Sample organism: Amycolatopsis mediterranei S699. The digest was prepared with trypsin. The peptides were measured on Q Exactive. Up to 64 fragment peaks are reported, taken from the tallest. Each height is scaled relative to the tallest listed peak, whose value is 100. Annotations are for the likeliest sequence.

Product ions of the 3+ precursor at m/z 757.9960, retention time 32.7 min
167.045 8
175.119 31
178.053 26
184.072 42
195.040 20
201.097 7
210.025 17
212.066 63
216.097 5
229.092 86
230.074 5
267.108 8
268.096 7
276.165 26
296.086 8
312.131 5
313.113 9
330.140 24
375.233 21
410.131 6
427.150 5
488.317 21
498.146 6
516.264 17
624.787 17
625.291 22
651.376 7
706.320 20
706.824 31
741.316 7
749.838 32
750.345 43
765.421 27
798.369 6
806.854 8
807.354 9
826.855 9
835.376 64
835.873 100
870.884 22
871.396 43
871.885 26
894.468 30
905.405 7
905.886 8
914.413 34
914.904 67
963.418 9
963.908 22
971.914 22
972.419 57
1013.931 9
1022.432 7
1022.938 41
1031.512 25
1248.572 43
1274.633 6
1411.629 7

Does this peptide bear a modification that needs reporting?
Yes, the peptide carries carbamidomethylation on C12.

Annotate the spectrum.
175.119 → y1 +R
276.165 → y2 +T
375.233 → y3 +V
488.317 → y4 +L
651.376 → y5 +Y
765.421 → y6 +N
894.468 → y7 +E
1031.512 → y8 +H
516.264 → y8^2
1248.572 → y10 +GC(+57.02)
624.787 → y10^2
1411.629 → y11 +Y
706.320 → y11^2
749.838 → y12^2 +S
806.854 → y13^2 +N
835.376 → y14^2 +G
870.884 → y15^2 +A
914.413 → y16^2 +S
971.914 → y17^2 +D
1022.432 → y18^2 +T
229.092 → b2 +NN
330.140 → b3 +T
741.316 → y12-NH3^2
826.855 → y14-NH3^2
905.405 → y16-H2O^2
905.886 → y16-NH3^2
963.418 → y17-NH3^2
1013.931 → y18-NH3^2
212.066 → b2-NH3
312.131 → b3-H2O
313.113 → b3-NH3
427.150 → b4-H2O
201.097 → a2
216.097 → int. NT
267.108 → int. HE
625.291 → y10^2 M+1
706.824 → y11^2 M+1
750.345 → y12^2 M+1
807.354 → y13^2 M+1
835.873 → y14^2 M+1

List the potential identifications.
#1 NNTDSAGNSYGC(+57.02)HENYLVTR, probability 99%

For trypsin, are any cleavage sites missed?
It has none.

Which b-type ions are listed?
b2 and b3.

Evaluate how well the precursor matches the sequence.
Computed m/z 757.9943, giving +2.2 ppm error.

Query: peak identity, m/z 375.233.
That's y3 at m/z 375.233, in other words the last 3 residues (VTR), charge 1+.